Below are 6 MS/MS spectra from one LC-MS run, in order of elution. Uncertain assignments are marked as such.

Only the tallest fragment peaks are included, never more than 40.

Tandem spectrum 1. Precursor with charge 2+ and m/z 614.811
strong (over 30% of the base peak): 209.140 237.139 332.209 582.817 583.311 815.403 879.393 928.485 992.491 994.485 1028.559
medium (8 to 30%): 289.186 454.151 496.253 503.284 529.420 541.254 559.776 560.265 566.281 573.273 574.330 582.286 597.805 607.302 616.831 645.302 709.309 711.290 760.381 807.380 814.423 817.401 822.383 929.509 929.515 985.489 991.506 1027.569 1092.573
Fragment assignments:
822.383,y(7)
879.393,y(8)
992.491,y(9)
237.139,b(2)
815.403,y(8)-CH4SO
928.485,y(9)-CH4SO
332.209,b(3)-H2O
209.140,a(2)
Call: HVIGLQ[+0.9840]M[+15.9949]GSNR
Assignment confidence: very low, 20%
Runners-up: HVIGLQM[+15.9949]GSN[+0.9840]R (very low, 15%)
Localization is not certain.

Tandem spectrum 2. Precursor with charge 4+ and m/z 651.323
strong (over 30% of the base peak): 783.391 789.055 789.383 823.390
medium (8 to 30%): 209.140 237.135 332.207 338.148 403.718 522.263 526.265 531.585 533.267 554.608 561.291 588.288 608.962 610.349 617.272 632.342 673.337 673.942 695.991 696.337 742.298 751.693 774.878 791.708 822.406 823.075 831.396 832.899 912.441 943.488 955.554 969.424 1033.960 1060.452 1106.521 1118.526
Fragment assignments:
403.718,y(7) 2+
533.267,y(10) 2+
522.263,y(15) 3+
912.441,y(18) 2+
751.693,y(22) 3+
789.383,y(23) 3+
822.406,y(24) 3+
237.135,b(2)
588.288,y(11)-H2O 2+
831.396,y(16)-H2O 2+
1118.526,y(22)-NH3 2+
332.207,b(3)-H2O
696.337,b(14)-H2O 2+
209.140,a(2)
Call: HVIGLQMGSN[+0.9840]RGASQAGMTGYGRPR
Assignment confidence: very low, 20%
Runners-up: HVIGLQMGSNRGASQ[+0.9840]AGMTGYGRPR (very low, 15%)
Localization is not certain.

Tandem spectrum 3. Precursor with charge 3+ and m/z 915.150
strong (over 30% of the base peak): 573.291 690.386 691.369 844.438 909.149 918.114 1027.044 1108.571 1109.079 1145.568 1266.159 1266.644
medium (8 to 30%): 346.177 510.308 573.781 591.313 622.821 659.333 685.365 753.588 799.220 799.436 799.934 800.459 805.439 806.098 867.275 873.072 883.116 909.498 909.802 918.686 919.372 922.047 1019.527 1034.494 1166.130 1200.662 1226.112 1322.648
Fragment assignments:
805.439,y(7)
1145.568,y(10)
573.291,y(10) 2+
622.821,y(11) 2+
1027.044,y(19) 2+
1108.571,y(20) 2+
806.098,y(22) 3+
1266.159,y(23) 2+
844.438,y(23) 3+
691.369,b(6)
799.934,b(15) 2+
346.177,y(6)-NH3 2+
909.149,p-H2O 3+
1109.079,y(20) 2+ M+1
Call: LVN[+0.9840]SLYPDGSKPVKVPENPPSMVFK
Assignment confidence: fairly high, 85%

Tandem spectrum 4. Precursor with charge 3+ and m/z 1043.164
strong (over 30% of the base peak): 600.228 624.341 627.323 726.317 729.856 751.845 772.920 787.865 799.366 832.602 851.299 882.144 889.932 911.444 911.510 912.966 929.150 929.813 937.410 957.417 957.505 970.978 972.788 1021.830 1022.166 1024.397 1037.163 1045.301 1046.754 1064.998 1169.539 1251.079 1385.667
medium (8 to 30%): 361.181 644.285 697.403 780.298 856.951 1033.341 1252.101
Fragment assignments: none made
Call: unassigned

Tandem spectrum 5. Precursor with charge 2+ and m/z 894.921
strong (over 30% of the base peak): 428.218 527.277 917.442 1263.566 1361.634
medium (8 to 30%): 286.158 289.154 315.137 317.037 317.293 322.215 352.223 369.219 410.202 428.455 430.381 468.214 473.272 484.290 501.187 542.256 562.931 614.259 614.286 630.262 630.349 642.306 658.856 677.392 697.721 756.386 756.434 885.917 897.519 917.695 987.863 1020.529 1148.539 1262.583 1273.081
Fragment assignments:
917.442,y(8)
1262.583,y(11)
1361.634,y(12)
428.218,b(4)
527.277,b(5)
642.306,b(6)
410.202,b(4)-H2O
885.917,p-H2O 2+
Call: [+43.0058]-EAALVDMVNDGVEDLR
Assignment confidence: very low, 30%

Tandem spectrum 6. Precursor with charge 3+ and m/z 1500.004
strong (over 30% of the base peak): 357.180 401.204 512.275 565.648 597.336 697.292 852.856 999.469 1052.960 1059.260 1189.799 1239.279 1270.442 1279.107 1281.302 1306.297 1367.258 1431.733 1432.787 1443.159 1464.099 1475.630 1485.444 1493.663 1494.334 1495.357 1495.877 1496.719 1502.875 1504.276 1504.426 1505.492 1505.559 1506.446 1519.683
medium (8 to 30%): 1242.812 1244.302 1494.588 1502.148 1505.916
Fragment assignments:
1279.107,y(21) 2+
401.204,b(4)
597.336,b(6)
999.469,b(9)
1493.663,p-H2O 3+
Call: ATEVPVSWESFNNGDC[+57.0215]FILDLGNDIYQWC[+57.0215]GSNSNRFER as its M+1 isotope
Assignment confidence: very low, 30%
Runners-up: ATEVPVSWESFNN[+0.9840]GDC[+57.0215]FILDLGNDIYQWC[+57.0215]GSNSNRFER (very low, 10%)
A deamidated peptide is hard to tell from a heavier isotope of the unmodified one.

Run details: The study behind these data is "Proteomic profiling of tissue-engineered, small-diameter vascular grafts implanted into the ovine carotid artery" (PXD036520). Sampled organism(s): Ovis aries. The sample was digested using trypsin. These spectra were measured on timsTOF Pro.